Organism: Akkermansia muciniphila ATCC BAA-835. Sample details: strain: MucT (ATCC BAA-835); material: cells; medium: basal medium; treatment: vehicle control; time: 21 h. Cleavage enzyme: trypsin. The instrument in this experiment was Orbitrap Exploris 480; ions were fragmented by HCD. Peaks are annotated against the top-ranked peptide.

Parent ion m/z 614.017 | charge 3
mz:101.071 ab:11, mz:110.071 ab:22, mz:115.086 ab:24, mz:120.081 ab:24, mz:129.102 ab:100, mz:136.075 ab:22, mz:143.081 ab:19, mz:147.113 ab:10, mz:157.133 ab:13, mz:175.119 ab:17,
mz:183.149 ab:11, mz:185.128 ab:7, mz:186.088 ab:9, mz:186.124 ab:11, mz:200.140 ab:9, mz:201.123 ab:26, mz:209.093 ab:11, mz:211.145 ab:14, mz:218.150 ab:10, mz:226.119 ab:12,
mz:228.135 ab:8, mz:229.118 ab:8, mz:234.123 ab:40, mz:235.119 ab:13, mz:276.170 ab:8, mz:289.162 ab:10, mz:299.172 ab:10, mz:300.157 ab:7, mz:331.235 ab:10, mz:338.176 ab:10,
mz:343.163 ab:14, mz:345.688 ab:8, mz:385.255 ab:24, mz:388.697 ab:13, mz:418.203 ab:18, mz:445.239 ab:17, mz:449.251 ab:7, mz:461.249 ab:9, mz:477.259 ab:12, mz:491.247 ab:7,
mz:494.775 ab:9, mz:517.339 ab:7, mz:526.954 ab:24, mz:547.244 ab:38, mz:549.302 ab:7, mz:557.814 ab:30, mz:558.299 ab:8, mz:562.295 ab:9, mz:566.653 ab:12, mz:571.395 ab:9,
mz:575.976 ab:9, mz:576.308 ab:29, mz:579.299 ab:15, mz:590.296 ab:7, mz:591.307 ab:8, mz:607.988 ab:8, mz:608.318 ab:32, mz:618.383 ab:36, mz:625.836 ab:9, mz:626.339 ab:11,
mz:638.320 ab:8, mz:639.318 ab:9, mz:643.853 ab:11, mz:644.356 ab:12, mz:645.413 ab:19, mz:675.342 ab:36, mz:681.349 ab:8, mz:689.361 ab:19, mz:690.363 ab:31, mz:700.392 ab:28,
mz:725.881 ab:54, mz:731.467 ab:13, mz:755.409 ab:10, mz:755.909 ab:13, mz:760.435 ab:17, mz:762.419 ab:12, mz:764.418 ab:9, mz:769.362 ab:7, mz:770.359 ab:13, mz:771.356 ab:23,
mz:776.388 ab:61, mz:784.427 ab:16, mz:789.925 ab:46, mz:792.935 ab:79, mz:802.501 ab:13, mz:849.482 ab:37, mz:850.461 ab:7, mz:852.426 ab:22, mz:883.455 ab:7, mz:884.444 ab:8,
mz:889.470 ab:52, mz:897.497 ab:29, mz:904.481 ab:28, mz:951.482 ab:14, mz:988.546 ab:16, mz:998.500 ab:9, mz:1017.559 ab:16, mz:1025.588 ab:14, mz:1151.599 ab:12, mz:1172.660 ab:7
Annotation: y1 175.119 | y3 385.255 | y5 645.413 | y6 760.435 | y7 897.497 | y7++ 449.251 | y8 1025.588 | y9 1172.660 | y10++ 643.853 | y11++ 700.392 | y12++ 764.418 | y13++ 792.935 | y14++ 849.482 | y14+++ 566.653 | b2 143.081 | y12-H2O++ 755.409 | y12-NH3++ 755.909 | y13-NH3++ 784.427 | a2 115.086 | internal-LGQ 299.172 | immonium Q 101.071 | immonium H 110.071 | immonium F 120.081 | y10++ isotope 644.356
Best hit: AALGQLNFKHDFIPIR
Probability: 90%
Competing matches: none found
Chemical formula: C86H134N24O21
Cleavages seen: 12 of 15
Taxon: Akkermansia muciniphila
Observed mass: 1839.029 Da
Likely also present: NFKAEVYVLTKEEGGR, charge 3, m/z 613.99; its peaks: y3 289.162 | y4 418.203 | b4 461.249 | y5 547.244 | b5 590.296 | y6 675.342 | b6 689.361 | y7 776.388 | b7 852.426 | y8 889.470 | y9 988.546 | y10 1151.599